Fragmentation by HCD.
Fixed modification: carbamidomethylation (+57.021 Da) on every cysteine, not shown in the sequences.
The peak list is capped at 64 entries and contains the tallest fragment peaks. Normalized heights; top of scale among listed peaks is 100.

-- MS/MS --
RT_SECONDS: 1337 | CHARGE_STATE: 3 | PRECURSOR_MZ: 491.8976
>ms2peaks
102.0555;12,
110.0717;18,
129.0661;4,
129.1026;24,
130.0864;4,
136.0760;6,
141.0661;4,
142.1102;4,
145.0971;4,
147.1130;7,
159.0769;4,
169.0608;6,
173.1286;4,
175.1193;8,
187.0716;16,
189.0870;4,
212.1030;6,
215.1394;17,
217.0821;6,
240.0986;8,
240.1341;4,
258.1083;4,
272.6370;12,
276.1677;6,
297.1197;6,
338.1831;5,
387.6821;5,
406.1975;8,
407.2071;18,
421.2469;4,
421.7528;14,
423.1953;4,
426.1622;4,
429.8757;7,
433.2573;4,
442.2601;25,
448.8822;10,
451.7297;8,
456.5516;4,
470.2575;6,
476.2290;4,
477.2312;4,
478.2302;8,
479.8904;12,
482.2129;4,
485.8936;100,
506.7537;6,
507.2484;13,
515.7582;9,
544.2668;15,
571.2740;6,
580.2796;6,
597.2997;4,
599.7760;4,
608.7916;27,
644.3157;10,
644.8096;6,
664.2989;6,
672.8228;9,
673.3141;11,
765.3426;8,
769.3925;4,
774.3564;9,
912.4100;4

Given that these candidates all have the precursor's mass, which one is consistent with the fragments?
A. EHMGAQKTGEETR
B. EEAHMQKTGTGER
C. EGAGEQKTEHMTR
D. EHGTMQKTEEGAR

EGAGEQKTEHMTR, choice C. Matches (b and y ions) = 3 for A, 2 for B, 16 for C and 2 for D.

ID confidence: confident
Interpreted peaks:
m/z 175.12: y1
m/z 276.17: y2
m/z 407.21: y3
m/z 544.27: y4
m/z 272.64: y4^2+
m/z 673.31: y5
m/z 774.36: y6
m/z 387.68: y6^2+
m/z 451.73: y7^2+
m/z 515.76: y8^2+
m/z 580.28: y9^2+
m/z 608.79: y10^2+
m/z 406.20: y10^3+
m/z 644.32: y11^2+
m/z 429.88: y11^3+
m/z 672.82: y12^2+
m/z 448.88: y12^3+
m/z 187.07: b2
m/z 258.11: b3
m/z 506.75: y8-H2O^2+
m/z 507.25: y8-NH3^2+
m/z 571.27: y9-H2O^2+
m/z 169.06: b2-H2O
m/z 240.10: b3-H2O
m/z 297.12: b4-H2O
m/z 426.16: b5-H2O
m/z 912.41: b9-H2O
m/z 102.06: a1
m/z 159.08: a2
m/z 485.89: precursor-H2O^3+
m/z 129.07: int. GA
m/z 110.07: imm. H